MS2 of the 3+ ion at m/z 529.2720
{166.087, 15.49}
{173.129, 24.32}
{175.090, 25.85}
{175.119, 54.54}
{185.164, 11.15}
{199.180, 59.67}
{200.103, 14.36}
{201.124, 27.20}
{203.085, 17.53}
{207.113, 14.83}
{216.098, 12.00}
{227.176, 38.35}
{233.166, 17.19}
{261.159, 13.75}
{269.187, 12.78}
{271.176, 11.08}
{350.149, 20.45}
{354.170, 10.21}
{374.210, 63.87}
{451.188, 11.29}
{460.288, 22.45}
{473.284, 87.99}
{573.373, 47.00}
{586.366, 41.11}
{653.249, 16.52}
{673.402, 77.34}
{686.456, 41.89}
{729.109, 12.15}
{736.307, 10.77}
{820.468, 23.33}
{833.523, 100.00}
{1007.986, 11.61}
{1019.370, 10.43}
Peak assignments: 175.119 y(1) +R | 374.210 y(3) +AQ | 473.284 y(4) +V | 586.366 y(5) +L | 673.402 y(6) +S | 820.468 y(7) +F | 203.085 b(2) +MA | 350.149 b(3) +F | 653.249 b(6) +STD | 175.090 a(2) | 173.129 internal SL-CO | 200.103 internal AQ | 201.124 internal SL | 233.166 internal LF-CO | 261.159 internal LF
Plausible peptides:
- MAFSTDLFSLVAQR | 99%
Modifications: none
Formula: C71H112N18O21S
Calculated monoisotopic mass: 1584.7970 Da
Error: -1.8 ppm
Intensity explained: 54%
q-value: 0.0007
Precursor neutral mass: 1584.794 Da
Cleavage: one end was not made by the enzyme

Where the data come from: The protease here was trypsin. MS2 spectra: HCD, acquired on Orbitrap Exploris 240.